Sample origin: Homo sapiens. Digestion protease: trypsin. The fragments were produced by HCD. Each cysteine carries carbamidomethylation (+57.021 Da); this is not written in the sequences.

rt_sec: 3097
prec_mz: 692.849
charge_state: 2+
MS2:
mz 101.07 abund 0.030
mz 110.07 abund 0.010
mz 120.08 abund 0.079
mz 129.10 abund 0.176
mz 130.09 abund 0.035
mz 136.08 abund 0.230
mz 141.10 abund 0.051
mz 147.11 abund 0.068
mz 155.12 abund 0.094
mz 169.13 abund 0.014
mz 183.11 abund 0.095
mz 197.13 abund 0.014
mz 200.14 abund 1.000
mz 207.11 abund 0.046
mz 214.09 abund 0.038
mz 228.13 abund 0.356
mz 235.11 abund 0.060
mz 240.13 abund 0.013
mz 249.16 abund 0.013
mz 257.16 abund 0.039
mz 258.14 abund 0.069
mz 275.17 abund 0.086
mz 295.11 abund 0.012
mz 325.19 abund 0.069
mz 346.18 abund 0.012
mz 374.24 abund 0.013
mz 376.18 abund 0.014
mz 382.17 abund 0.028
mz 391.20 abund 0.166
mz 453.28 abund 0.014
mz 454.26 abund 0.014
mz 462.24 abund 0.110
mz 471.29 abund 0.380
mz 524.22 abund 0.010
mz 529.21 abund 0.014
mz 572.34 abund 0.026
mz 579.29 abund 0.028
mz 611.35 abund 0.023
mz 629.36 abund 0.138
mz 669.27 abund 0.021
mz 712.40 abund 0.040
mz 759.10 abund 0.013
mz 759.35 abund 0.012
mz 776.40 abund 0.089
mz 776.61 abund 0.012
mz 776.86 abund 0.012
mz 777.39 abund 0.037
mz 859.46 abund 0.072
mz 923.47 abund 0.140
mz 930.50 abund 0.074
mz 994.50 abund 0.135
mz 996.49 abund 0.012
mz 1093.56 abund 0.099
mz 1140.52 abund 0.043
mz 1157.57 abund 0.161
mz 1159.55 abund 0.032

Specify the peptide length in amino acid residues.
Number of residues: 12.

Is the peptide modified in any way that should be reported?
Yes, namely oxidation on M6.

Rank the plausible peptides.
NIYAFM(+15.99)GTPVQK (prob. 99%)

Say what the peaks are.
101.07 is imm. Q, 120.08 is imm. F, 129.10 is y1-H2O, 130.09 is y1-NH3, 136.08 is imm. Y, 147.11 is y1, 169.13 is int(PV-CO), 197.13 is int(PV), 200.14 is a2, 207.11 is int(YA-CO), 228.13 is b2, 235.11 is int(YA), 257.16 is y2-H2O, 258.14 is y2-NH3, 275.17 is y2, 295.11 is int(FM(+15.99)), 325.19 is int(PVQ), 374.24 is y3, 382.17 is int(YAF), 391.20 is b3, 453.28 is y4-H2O, 454.26 is y4-NH3, 462.24 is b4, 471.29 is y4, 529.21 is int(YAFM(+15.99)), 572.34 is y5, 579.29 is y10(2+), 611.35 is y6-H2O, 629.36 is y6, 712.40 is y7-CH4SO, 776.40 is y7, 859.46 is y8-CH4SO, 923.47 is y8, 930.50 is y9-CH4SO, 994.50 is y9, 1093.56 is y10-CH4SO, 1157.57 is y10